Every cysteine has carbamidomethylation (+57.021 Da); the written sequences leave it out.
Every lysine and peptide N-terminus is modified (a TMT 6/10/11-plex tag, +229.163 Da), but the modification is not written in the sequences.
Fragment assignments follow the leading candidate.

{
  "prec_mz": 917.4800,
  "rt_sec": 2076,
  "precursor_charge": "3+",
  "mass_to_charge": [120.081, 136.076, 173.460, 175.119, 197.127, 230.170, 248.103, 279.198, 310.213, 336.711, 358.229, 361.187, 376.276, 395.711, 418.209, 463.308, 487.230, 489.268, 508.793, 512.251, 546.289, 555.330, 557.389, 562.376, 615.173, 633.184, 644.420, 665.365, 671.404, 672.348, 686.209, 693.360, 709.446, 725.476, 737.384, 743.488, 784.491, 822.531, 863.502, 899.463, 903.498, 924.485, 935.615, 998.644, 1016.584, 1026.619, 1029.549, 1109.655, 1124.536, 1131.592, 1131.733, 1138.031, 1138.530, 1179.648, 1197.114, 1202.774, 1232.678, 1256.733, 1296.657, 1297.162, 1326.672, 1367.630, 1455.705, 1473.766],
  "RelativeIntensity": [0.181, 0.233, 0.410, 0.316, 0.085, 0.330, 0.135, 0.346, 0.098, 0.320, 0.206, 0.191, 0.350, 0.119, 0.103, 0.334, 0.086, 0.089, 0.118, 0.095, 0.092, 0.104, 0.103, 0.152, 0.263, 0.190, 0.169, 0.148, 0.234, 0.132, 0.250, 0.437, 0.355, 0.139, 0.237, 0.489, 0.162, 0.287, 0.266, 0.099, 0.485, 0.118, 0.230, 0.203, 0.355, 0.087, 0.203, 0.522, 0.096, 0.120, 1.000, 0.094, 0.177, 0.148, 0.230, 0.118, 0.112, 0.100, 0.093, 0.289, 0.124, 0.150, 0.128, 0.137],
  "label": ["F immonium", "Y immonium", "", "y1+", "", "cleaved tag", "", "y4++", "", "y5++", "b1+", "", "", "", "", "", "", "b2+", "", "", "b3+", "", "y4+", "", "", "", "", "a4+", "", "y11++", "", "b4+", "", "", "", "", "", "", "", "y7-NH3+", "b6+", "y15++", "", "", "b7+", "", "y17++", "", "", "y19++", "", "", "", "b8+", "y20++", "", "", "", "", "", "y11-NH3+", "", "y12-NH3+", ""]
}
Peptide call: QMGFPLIYVEAEQVEDDRLLR
Conf.: 90%
Error: -4.7 ppm | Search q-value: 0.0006 | Protein: Puromycin-sensitive aminopeptidase (NPEPPS, P55786) | Protein positions: 500-520 | Taxon: Homo sapiens | Order not fixed by the main ion series: P5-L6, V9-E10, A11-D16, R18-L20

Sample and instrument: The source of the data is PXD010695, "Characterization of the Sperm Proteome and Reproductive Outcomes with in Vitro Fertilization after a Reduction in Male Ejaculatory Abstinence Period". Biological source: Homo sapiens. Proteolysis was carried out with trypsin. The spectra come from Orbitrap Fusion, and fragmentation was by HCD.